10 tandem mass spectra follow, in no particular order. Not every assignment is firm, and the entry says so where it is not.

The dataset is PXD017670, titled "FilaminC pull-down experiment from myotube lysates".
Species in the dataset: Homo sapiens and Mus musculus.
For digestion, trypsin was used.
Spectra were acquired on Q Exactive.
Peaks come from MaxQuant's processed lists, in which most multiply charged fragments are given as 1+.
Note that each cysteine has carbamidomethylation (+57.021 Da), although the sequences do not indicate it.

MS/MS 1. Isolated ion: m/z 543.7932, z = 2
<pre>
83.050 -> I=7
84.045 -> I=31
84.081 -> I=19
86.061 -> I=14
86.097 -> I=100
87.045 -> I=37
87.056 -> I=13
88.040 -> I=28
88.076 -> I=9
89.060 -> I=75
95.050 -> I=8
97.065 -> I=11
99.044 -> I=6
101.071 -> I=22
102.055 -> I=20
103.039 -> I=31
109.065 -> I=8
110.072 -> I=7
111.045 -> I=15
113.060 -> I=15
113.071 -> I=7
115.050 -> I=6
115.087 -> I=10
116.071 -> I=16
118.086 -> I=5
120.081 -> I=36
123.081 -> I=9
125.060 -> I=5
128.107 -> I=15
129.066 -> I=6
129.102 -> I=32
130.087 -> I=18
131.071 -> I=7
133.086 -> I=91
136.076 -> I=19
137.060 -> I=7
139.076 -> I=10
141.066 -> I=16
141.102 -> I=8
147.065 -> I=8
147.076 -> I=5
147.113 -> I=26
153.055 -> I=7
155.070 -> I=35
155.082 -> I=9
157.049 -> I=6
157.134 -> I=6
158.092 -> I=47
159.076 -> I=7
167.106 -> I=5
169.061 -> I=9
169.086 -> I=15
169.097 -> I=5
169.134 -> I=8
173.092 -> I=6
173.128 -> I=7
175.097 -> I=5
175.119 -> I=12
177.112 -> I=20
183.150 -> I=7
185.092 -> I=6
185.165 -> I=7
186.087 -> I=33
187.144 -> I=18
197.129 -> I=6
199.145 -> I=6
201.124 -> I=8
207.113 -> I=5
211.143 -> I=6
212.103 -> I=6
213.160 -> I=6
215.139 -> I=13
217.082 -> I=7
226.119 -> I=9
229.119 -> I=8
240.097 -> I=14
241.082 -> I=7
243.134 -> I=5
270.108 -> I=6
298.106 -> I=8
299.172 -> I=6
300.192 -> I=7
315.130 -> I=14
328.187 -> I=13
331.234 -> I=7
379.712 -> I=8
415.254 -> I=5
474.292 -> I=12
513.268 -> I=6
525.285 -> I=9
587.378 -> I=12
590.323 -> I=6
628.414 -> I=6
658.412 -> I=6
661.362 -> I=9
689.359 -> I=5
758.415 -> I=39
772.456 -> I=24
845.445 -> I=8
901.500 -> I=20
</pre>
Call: NAENAIE(me)ALK [high, 90%]
Precursor error: +0.1 ppm
Bonds covered: 7 of 9
Assigned peaks:
| m/z | ion |
|---|---|
| 84.045 | E-H2O immonium |
| 84.081 | K-NH3 immonium |
| 86.097 | L/I immonium |
| 87.056 | a1 |
| 102.055 | E immonium |
| 129.102 | y1-H2O |
| 130.087 | y1-NH3 |
| 147.113 | y1 |
| 158.092 | a2 |
| 169.061 | b2-NH3 |
| 186.087 | b2 |
| 298.106 | b3-NH3 |
| 299.172 | internal NAI |
| 315.130 | b3 |
| 328.187 | internal AIE(me) |
| 331.234 | y3 |
| 474.292 | y4 |
| 587.378 | y5 |
| 658.412 | y6 |
| 772.456 | y7 |
| 901.500 | y8 |

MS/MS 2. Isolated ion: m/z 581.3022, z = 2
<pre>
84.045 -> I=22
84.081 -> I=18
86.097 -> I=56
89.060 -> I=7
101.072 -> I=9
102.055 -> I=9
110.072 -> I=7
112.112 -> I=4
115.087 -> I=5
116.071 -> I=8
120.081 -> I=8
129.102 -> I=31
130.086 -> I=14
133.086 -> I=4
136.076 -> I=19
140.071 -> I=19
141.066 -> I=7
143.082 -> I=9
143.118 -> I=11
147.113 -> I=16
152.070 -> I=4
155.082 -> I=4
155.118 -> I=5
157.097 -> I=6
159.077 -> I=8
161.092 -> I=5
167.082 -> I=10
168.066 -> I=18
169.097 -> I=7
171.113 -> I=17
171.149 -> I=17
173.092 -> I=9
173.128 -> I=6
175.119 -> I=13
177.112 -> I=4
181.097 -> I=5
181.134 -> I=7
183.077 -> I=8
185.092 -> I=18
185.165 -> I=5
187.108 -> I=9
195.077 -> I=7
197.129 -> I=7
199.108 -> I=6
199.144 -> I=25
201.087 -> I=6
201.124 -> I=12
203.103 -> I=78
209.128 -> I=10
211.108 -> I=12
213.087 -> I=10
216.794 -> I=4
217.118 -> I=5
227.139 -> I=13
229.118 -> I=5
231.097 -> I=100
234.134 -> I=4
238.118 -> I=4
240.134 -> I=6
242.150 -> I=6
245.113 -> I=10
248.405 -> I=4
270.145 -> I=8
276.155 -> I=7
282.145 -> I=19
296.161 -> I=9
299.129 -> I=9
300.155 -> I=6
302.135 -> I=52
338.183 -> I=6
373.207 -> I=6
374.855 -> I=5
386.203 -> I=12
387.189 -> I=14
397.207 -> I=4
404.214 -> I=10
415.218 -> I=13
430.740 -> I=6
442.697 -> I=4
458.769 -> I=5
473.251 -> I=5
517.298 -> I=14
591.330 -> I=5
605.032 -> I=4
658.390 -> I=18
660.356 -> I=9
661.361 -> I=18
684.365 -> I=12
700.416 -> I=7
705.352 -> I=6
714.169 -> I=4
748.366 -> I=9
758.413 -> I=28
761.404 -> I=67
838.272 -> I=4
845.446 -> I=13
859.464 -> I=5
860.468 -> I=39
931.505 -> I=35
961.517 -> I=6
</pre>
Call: TEAVTE(me)IQEK [high, 90%]
Precursor error: -2.3 ppm
Bonds covered: 8 of 9
Assigned peaks:
| m/z | ion |
|---|---|
| 84.045 | E-H2O immonium |
| 84.081 | K-NH3 immonium |
| 86.097 | L/I immonium |
| 101.072 | Q immonium |
| 102.055 | E immonium |
| 129.102 | y1-H2O |
| 130.086 | y1-NH3 |
| 143.118 | internal AV-CO |
| 147.113 | y1 |
| 171.113 | internal AV |
| 173.092 | internal EA-CO |
| 173.128 | internal VT-CO |
| 183.077 | internal EA-H2O |
| 201.087 | internal EA |
| 201.124 | internal VT |
| 203.103 | a2 |
| 213.087 | b2-H2O |
| 217.118 | internal TE(me)-CO |
| 231.097 | b2 |
| 242.150 | internal IQ |
| 245.113 | internal TE(me) |
| 276.155 | y2 |
| 282.145 | internal EAV-H2O |
| 300.155 | internal EAV |
| 302.135 | b3 |
| 386.203 | y3-H2O |
| 387.189 | y3-NH3 |
| 404.214 | y3 |
| 415.218 | internal AVTE(me) |
| 430.740 | y7 2+ |
| 517.298 | y4 |
| 660.356 | y5 |
| 761.404 | y6 |
| 860.468 | y7 |
| 931.505 | y8 |

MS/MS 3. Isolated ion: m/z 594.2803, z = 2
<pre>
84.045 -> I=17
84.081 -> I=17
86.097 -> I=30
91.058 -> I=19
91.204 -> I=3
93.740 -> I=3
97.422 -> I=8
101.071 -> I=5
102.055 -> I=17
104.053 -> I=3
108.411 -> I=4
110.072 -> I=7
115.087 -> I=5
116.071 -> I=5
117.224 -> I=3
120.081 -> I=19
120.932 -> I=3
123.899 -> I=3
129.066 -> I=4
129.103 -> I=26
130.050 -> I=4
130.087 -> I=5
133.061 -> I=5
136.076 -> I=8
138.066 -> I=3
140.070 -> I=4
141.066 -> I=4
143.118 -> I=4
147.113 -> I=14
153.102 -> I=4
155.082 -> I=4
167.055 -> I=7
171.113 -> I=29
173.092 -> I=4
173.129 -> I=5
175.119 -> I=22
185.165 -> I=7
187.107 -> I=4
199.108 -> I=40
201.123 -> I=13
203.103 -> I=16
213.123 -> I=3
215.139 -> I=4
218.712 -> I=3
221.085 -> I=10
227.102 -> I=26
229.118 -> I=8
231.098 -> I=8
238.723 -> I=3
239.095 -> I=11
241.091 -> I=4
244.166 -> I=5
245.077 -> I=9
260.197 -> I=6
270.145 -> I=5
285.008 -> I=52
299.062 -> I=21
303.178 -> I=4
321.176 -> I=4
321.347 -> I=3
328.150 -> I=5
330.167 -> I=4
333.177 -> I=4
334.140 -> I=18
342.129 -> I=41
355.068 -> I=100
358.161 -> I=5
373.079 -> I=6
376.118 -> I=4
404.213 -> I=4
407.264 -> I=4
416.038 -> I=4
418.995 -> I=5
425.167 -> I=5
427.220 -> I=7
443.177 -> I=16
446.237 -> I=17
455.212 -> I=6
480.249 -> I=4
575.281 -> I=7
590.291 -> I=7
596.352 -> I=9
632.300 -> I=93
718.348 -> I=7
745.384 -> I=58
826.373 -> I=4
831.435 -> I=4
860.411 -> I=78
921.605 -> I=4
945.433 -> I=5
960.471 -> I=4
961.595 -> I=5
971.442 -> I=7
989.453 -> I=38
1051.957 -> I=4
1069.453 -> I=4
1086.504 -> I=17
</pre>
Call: TPEDIGEE(me)QR [high, 90%]
Precursor error: -0.5 ppm
Bonds covered: 9 of 9
Assigned peaks:
| m/z | ion |
|---|---|
| 84.045 | E-H2O immonium |
| 86.097 | L/I immonium |
| 101.071 | Q immonium |
| 102.055 | E immonium |
| 171.113 | a2 |
| 175.119 | y1 |
| 199.108 | b2 |
| 303.178 | y2 |
| 328.150 | b3 |
| 342.129 | internal PED |
| 358.161 | internal EDI |
| 425.167 | b4-H2O |
| 443.177 | b4 |
| 446.237 | y3 |
| 455.212 | internal PEDI |
| 575.281 | y4 |
| 632.300 | y5 |
| 745.384 | y6 |
| 860.411 | y7 |
| 971.442 | y8-H2O |
| 989.453 | y8 |
| 1086.504 | y9 |

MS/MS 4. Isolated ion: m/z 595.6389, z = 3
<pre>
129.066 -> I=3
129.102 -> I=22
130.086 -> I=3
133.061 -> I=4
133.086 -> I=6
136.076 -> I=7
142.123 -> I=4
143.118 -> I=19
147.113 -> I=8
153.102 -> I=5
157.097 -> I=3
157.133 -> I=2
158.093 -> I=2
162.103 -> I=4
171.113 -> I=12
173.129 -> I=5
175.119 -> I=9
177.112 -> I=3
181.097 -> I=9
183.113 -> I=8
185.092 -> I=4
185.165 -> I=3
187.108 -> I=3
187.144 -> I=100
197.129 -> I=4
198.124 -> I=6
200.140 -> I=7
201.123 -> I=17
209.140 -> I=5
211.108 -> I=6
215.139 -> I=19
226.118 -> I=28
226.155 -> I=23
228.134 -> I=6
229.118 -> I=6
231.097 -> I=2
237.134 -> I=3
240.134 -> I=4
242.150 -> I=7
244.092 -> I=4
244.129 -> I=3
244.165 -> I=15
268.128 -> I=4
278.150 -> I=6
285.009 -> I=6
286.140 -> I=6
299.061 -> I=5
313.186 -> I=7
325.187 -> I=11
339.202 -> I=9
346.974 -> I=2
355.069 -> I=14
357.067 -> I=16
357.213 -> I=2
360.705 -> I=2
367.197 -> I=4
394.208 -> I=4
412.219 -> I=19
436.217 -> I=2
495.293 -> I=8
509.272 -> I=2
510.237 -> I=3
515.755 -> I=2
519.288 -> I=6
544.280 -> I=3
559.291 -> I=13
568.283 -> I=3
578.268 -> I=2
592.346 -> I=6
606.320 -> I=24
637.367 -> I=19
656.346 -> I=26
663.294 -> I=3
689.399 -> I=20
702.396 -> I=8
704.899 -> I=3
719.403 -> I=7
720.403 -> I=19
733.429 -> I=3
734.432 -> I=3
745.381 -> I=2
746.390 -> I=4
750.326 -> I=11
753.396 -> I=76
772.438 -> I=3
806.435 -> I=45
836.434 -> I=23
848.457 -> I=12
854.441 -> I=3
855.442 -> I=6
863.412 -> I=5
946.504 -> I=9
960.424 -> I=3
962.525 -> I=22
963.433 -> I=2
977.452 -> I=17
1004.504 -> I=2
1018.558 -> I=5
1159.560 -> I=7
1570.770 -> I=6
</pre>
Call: TLPQVS(ph)PKTPPPM(ox)APK [low, 55%]; TLPQVSPKT(ph)PPPM(ox)APK [very low, 30%]; something else [very low, 15%]
Assigned peaks for the first candidate:
| m/z | ion |
|---|---|
| 129.102 | y1-H2O |
| 130.086 | y1-NH3 |
| 147.113 | y1 |
| 187.144 | a2 |
| 197.129 | b2-H2O |
| 215.139 | b2 |
| 226.155 | y2-H2O |
| 244.165 | y2 |
| 325.187 | internal PQV |
| 339.202 | internal LPQ |
| 495.293 | y5-CH4SO |
| 510.237 | internal PPPM(ox)A |
| 559.291 | y5 |
| 592.346 | y6-CH4SO |
| 656.346 | y6 |
| 689.399 | y7-CH4SO |
| 753.396 | y7 |
| 836.434 | y8-H2O |
| 854.441 | y8 |
| 1570.770 | y14 |

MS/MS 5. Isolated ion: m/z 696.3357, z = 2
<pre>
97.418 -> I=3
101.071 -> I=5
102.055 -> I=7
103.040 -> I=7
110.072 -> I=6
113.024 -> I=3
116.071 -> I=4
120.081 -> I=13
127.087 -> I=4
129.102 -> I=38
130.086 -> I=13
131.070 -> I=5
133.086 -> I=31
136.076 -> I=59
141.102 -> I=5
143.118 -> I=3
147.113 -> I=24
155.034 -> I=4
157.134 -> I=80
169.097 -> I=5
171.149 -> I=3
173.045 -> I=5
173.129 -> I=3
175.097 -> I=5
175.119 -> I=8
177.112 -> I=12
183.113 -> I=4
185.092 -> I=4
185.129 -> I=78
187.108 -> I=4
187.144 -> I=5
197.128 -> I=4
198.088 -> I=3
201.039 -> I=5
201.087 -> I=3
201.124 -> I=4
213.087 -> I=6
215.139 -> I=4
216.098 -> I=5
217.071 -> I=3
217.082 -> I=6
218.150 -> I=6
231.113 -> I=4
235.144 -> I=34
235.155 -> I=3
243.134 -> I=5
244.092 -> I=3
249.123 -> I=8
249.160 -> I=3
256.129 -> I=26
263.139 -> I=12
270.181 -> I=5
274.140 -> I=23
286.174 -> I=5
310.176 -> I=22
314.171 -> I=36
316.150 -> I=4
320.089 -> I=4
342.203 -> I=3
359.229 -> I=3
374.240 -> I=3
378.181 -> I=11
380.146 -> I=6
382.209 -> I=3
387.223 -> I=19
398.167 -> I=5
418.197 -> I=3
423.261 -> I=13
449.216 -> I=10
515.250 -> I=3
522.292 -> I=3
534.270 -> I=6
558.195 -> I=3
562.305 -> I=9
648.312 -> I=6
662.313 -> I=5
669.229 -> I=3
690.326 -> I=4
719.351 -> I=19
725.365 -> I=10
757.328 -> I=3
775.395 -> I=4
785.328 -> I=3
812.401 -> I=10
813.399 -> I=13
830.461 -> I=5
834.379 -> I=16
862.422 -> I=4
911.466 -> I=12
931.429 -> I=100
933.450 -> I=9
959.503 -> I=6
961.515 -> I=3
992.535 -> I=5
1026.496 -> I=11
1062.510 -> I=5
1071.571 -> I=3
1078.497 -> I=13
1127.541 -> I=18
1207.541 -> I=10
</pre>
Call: AIEFPDANCAGVK [very high, 99%]
Precursor error: +1.3 ppm
Bonds covered: 9 of 12
Assigned peaks:
| m/z | ion |
|---|---|
| 102.055 | E immonium |
| 120.081 | F immonium |
| 129.102 | y1-H2O |
| 130.086 | y1-NH3 |
| 147.113 | y1 |
| 157.134 | a2 |
| 185.129 | b2 |
| 286.174 | a3 |
| 314.171 | b3 |
| 316.150 | y6-NH3 2+ |
| 374.240 | y4 |
| 398.167 | internal PDAN |
| 534.270 | y5 |
| 558.195 | internal PDANC |
| 648.312 | y6 |
| 719.351 | y7 |
| 834.379 | y8 |
| 931.429 | y9 |
| 1078.497 | y10 |
| 1207.541 | y11 |

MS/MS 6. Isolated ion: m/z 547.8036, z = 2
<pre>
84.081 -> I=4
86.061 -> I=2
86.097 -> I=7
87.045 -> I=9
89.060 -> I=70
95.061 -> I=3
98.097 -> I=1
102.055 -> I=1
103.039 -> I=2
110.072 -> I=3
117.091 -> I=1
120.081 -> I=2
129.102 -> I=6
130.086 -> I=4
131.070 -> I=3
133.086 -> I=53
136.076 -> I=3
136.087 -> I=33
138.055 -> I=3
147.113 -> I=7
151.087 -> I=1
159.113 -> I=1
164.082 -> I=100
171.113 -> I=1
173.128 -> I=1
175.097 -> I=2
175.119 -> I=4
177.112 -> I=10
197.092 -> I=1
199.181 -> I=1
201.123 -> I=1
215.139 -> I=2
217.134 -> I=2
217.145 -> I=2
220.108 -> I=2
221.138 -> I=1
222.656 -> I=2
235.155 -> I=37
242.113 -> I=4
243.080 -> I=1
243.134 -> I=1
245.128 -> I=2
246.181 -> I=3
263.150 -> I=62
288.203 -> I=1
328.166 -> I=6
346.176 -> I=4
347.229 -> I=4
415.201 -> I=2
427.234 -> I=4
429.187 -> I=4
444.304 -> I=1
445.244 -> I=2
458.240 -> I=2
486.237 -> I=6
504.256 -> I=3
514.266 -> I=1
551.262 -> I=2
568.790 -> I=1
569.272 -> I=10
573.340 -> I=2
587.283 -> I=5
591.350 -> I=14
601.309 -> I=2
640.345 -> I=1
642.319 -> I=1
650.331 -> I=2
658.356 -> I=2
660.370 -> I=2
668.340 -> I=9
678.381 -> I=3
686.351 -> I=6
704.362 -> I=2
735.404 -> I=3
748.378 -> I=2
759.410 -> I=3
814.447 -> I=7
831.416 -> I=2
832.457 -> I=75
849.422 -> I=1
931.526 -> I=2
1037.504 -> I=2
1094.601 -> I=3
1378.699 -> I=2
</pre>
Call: (+26)-HVPGSPFTVK [high, 90%]
Precursor error: +0.6 ppm
Bonds covered: 9 of 9
Assigned peaks:
| m/z | ion |
|---|---|
| 84.081 | K-NH3 immonium |
| 110.072 | H immonium |
| 120.081 | F immonium |
| 129.102 | y1-H2O |
| 130.086 | y1-NH3 |
| 136.087 | a1 |
| 147.113 | y1 |
| 164.082 | b1 |
| 173.128 | internal TV-CO |
| 201.123 | internal TV |
| 217.134 | internal PF-CO |
| 235.155 | a2 |
| 242.113 | internal PGS |
| 245.128 | internal PF |
| 246.181 | y2 |
| 263.150 | b2 |
| 328.166 | internal PFT-H2O |
| 346.176 | internal PFT |
| 347.229 | y3 |
| 445.244 | internal PFTV |
| 486.237 | internal PGSPF |
| 504.256 | b5 |
| 573.340 | y5-H2O |
| 587.283 | internal PGSPFT |
| 591.350 | y5 |
| 601.309 | b6 |
| 660.370 | y6-H2O |
| 678.381 | y6 |
| 735.404 | y7 |
| 748.378 | b7 |
| 814.447 | y8-H2O |
| 831.416 | b8-H2O |
| 832.457 | y8 |
| 849.422 | b8 |
| 931.526 | y9 |
| 1094.601 | parent |

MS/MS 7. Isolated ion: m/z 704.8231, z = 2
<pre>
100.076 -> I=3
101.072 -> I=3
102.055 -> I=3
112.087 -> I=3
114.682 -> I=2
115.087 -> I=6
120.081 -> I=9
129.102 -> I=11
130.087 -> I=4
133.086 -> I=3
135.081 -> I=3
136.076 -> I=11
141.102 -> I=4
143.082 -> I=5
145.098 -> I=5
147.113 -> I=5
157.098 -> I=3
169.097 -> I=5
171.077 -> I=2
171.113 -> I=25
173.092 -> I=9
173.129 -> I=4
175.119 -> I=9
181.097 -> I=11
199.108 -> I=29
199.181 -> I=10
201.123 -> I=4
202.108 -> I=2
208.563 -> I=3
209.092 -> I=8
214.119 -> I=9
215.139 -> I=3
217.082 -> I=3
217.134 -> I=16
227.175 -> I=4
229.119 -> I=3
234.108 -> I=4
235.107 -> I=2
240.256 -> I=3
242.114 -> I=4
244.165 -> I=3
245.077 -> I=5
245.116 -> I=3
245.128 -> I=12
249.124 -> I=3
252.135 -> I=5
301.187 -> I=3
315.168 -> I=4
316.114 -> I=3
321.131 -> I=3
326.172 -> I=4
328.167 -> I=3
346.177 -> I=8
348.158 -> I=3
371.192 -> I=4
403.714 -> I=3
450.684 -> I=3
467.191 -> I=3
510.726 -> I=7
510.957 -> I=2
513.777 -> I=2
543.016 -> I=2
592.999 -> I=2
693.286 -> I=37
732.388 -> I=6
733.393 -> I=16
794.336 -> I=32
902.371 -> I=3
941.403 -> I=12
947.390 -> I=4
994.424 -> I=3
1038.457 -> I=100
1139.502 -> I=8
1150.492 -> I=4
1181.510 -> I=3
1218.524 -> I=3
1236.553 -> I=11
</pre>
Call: ATPTPFTPEM(diox)ER [high, 90%]
Precursor error: -1.7 ppm
Bonds covered: 8 of 11
Assigned peaks:
| m/z | ion |
|---|---|
| 102.055 | E immonium |
| 112.087 | R-NH3 immonium |
| 120.081 | F immonium |
| 145.098 | a2 |
| 171.113 | internal TP-CO |
| 173.092 | b2 |
| 175.119 | y1 |
| 181.097 | internal TP-H2O |
| 199.108 | internal TP |
| 217.134 | internal PF-CO |
| 245.128 | internal PF |
| 249.124 | internal FT |
| 252.135 | b3-H2O |
| 328.167 | internal TPF-H2O |
| 346.177 | internal TPF |
| 371.192 | b4 |
| 467.191 | y3 |
| 510.726 | y8-H2O 2+ |
| 693.286 | y5 |
| 794.336 | y6 |
| 941.403 | y7 |
| 1038.457 | y8 |
| 1139.502 | y9 |
| 1236.553 | y10 |

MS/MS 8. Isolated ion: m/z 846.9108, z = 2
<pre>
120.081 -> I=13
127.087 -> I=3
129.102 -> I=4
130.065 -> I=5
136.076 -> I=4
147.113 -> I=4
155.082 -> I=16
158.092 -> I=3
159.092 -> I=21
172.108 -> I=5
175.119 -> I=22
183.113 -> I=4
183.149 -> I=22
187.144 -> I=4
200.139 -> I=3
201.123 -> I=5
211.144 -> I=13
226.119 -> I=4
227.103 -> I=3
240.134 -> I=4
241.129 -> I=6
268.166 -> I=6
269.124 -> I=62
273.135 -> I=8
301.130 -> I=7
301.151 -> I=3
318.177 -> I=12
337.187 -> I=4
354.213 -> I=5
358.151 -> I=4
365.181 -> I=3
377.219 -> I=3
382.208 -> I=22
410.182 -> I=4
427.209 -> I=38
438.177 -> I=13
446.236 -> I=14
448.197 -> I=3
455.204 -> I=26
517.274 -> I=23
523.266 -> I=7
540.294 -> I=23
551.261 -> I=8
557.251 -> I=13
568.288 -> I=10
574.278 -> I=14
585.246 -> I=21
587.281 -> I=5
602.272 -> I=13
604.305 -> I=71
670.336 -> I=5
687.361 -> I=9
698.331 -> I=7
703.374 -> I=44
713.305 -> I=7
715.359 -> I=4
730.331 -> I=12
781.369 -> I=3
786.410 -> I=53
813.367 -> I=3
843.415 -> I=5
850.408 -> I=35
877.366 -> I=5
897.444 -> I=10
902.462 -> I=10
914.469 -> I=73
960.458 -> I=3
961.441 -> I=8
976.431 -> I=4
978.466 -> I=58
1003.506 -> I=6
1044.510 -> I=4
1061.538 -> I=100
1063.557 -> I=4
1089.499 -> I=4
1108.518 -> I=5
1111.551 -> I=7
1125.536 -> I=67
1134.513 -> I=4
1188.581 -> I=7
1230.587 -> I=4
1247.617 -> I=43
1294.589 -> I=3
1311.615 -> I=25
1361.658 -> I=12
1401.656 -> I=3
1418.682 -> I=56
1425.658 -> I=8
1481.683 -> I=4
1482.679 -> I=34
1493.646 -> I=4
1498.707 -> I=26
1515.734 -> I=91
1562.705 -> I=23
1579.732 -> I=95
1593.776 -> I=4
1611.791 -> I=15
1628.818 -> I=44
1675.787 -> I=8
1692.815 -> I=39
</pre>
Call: IPGNWFQM(ox)VSAQE(me)R [high, 90%]
Precursor error: -1.1 ppm
Bonds covered: 13 of 13
Assigned peaks:
| m/z | ion |
|---|---|
| 120.081 | F immonium |
| 127.087 | internal PG-CO |
| 155.082 | internal PG |
| 158.092 | y1-NH3 |
| 159.092 | W immonium |
| 175.119 | y1 |
| 183.149 | a2 |
| 211.144 | b2 |
| 268.166 | b3 |
| 269.124 | internal PGN |
| 273.135 | internal NW-CO |
| 301.130 | internal NW |
| 301.151 | y2-NH3 |
| 318.177 | y2 |
| 354.213 | a4 |
| 358.151 | internal GNW |
| 365.181 | b4-NH3 |
| 382.208 | b4 |
| 446.236 | y3 |
| 448.197 | internal NWF |
| 455.204 | internal PGNW |
| 517.274 | y4 |
| 540.294 | a5 |
| 551.261 | b5-NH3 |
| 568.288 | b5 |
| 587.281 | y5-NH3 |
| 602.272 | internal PGNWF |
| 604.305 | y5 |
| 687.361 | a6 |
| 698.331 | b6-NH3 |
| 703.374 | y6 |
| 715.359 | b6 |
| 730.331 | internal PGNWFQ |
| 781.369 | y13-H2O 2+ |
| 786.410 | y7-CH4SO |
| 843.415 | b7 |
| 850.408 | y7 |
| 914.469 | y8-CH4SO |
| 960.458 | y8-H2O |
| 961.441 | y8-NH3 |
| 978.466 | y8 |
| 1061.538 | y9-CH4SO |
| 1108.518 | y9-NH3 |
| 1125.536 | y9 |
| 1247.617 | y10-CH4SO |
| 1294.589 | y10-NH3 |
| 1311.615 | y10 |
| 1361.658 | y11-CH4SO |
| 1418.682 | y12-CH4SO |
| 1425.658 | y11 |
| 1482.679 | y12 |
| 1515.734 | y13-CH4SO |
| 1562.705 | y13-NH3 |
| 1579.732 | y13 |
| 1692.815 | parent |

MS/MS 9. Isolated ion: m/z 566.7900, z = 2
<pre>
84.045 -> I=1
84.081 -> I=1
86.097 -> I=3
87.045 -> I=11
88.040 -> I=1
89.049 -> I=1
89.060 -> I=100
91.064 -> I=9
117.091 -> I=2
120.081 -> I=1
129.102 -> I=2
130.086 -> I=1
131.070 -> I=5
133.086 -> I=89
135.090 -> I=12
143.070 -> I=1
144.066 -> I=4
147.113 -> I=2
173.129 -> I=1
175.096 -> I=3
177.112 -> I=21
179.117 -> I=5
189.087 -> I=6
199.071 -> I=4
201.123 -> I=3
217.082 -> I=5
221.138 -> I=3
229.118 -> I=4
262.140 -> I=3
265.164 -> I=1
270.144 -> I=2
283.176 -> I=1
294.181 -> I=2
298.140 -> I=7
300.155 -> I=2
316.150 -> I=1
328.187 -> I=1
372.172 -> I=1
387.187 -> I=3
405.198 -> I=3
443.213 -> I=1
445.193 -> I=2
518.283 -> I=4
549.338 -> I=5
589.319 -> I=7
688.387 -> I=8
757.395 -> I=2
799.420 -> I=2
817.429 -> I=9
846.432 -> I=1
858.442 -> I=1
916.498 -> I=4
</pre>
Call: DTVEVALE(me)DK [high, 90%]
Precursor error: -0.4 ppm
Bonds covered: 8 of 9
Assigned peaks:
| m/z | ion |
|---|---|
| 84.045 | E-H2O immonium |
| 84.081 | K-NH3 immonium |
| 86.097 | L/I immonium |
| 88.040 | a1 |
| 129.102 | y1-H2O |
| 130.086 | y1-NH3 |
| 147.113 | y1 |
| 189.087 | a2 |
| 199.071 | b2-H2O |
| 217.082 | b2 |
| 262.140 | y2 |
| 298.140 | b3-H2O |
| 316.150 | b3 |
| 387.187 | y3-H2O |
| 405.198 | y3 |
| 445.193 | b4 |
| 518.283 | y4 |
| 589.319 | y5 |
| 688.387 | y6 |
| 799.420 | y7-H2O |
| 817.429 | y7 |
| 916.498 | y8 |

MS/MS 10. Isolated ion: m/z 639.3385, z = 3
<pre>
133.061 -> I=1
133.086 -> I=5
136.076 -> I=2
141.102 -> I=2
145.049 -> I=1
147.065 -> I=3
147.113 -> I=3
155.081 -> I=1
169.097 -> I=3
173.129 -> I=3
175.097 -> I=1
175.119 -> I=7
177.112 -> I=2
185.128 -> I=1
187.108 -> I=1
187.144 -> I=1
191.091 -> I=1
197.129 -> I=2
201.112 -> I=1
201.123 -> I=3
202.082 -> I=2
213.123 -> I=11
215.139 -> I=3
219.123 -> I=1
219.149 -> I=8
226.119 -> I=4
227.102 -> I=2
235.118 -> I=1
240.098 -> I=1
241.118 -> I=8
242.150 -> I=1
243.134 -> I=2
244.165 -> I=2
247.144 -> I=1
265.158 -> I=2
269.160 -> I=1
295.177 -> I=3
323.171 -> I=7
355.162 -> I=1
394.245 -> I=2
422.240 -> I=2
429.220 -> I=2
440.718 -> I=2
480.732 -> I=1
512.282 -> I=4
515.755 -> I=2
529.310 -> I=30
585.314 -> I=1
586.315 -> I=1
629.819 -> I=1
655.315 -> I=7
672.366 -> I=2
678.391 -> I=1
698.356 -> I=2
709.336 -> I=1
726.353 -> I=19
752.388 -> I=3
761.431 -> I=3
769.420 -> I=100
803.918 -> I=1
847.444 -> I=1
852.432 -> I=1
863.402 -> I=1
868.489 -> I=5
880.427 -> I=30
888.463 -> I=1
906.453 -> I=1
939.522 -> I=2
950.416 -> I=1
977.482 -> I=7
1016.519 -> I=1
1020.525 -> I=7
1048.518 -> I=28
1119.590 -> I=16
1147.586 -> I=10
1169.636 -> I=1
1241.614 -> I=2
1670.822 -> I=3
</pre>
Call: NSARPEAPGPAVPE(me)PASVR [high, 90%]
Precursor error: +1.3 ppm
Bonds covered: 11 of 18
Assigned peaks:
| m/z | ion |
|---|---|
| 141.102 | internal AP-CO |
| 155.081 | internal PG |
| 169.097 | internal AP |
| 175.119 | y1 |
| 187.108 | internal SV |
| 197.129 | internal VP |
| 202.082 | b2 |
| 213.123 | internal PE(me)-CO |
| 226.119 | internal APG |
| 227.102 | internal PE |
| 241.118 | internal PE(me) |
| 265.158 | y5 2+ |
| 323.171 | internal APGP |
| 355.162 | internal EAPG |
| 422.240 | internal PGPAV |
| 429.220 | b4 |
| 440.718 | b9 2+ |
| 480.732 | b10-NH3 2+ |
| 512.282 | y5-NH3 |
| 515.755 | b11-H2O 2+ |
| 529.310 | y5 |
| 655.315 | b6 |
| 672.366 | y6 |
| 698.356 | a7 |
| 726.353 | b7 |
| 752.388 | y7-NH3 |
| 769.420 | y7 |
| 852.432 | a9 |
| 863.402 | b9-NH3 |
| 868.489 | y8 |
| 880.427 | b9 |
| 939.522 | y9 |
| 977.482 | b10 |
| 1020.525 | a11 |
| 1048.518 | b11 |
| 1119.590 | a12 |
| 1147.586 | b12 |